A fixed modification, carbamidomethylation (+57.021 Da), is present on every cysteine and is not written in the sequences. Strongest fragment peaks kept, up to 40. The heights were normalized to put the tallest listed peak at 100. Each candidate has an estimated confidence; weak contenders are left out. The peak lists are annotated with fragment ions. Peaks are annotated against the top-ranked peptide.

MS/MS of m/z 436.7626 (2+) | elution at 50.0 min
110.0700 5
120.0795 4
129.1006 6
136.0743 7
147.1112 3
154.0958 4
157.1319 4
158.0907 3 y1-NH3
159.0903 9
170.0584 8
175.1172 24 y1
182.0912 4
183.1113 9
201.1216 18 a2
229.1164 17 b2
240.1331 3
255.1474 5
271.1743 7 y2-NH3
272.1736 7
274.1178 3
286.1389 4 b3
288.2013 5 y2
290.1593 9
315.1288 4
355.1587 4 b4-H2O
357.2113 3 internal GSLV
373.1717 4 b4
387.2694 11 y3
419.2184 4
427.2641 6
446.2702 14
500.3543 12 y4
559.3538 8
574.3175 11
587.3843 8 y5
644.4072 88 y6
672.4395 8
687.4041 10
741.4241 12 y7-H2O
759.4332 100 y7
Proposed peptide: IDGSLVIR - 0.99
Modified residues: none; Elemental formula: C38H69N11O12; Taxon: Homo sapiens; Residues whose order the peaks leave open: none

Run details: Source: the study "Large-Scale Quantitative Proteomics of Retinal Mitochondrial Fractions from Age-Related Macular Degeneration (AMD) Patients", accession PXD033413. Biological source: Homo sapiens. The digest was prepared with trypsin. The spectra were recorded on Orbitrap Fusion Lumos.